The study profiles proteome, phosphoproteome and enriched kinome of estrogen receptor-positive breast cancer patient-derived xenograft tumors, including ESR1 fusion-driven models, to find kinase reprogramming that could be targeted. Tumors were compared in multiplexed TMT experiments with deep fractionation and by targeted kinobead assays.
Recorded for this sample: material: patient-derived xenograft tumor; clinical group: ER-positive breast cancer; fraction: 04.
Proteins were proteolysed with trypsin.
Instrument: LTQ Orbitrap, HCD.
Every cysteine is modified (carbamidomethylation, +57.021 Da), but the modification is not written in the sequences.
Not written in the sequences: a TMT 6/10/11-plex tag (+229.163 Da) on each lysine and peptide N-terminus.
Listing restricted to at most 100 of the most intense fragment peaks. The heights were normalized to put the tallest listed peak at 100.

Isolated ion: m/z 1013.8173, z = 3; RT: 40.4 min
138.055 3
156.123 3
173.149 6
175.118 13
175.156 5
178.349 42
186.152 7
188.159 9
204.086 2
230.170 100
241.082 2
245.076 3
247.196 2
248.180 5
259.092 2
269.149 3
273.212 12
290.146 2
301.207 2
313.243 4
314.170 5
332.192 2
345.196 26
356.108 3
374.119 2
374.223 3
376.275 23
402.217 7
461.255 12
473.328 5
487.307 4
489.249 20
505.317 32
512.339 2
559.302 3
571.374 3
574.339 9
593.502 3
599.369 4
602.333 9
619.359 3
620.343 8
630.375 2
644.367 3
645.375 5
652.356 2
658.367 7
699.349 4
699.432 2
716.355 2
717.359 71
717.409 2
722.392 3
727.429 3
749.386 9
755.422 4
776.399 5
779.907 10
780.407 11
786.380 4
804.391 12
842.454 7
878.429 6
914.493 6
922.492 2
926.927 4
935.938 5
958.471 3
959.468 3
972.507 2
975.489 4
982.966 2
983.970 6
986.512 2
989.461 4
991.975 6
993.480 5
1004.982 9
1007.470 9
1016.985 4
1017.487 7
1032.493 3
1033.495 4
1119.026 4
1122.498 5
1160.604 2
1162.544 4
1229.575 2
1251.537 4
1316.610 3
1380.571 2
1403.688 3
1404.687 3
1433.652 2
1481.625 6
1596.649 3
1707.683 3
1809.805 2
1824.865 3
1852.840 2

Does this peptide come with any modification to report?
Yes. Present: deamidation on N1.

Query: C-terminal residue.
K, lysine.

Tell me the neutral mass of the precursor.
Mass (neutral) 3038.430 Da, computed as (m/z − 1.00728) × 3.

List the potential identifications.
N[Deamidated]GSLDSPGKQDTEEDEEEDEK [0.99]

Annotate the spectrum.
whole tag 230.170
EE-H2O internal 241.082
ED internal 245.076
EE internal 259.092
b1 345.196
EED-H2O internal 356.108
EED internal 374.119
a2 374.223
y1 376.275
b2 402.217
a3 461.255
y2-H2O 487.307
b3 489.249
y2 505.317
PGK internal 512.339
a4 574.339
SPGK internal 599.369
b4 602.333
y3 620.343
b9 2+ 658.367
b5-H2O 699.349
b5 717.359
b10 2+ 722.392
y4 749.386
PGKQD internal 755.422
a6 776.399
b11 2+ 779.907
b11 2+ 13C 780.407
b6-H2O 786.380
b6 804.391
y5 878.429
b8 958.471
b14 2+ 959.468
y6-H2O 989.461
y6 1007.470
b15 2+ 1016.985
b15 2+ 13C 1017.487
y13-H2O 2+ 1032.493
y7 1122.498
y8 1251.537
y9 1380.571
y10 1481.625
y11 1596.649
y12-NH3 1707.683

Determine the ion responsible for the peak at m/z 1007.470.
The signal at m/z 1007.470 is annotated y6: the last 6 residues (EEEDEK), charge 1+.

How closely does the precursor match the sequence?
A theoretical m/z of 1013.8172 puts the error at +0.1 ppm.

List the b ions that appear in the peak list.
b1, b2, b3, b4, b5, b6, b8, b9, b10, b11, b14 and b15.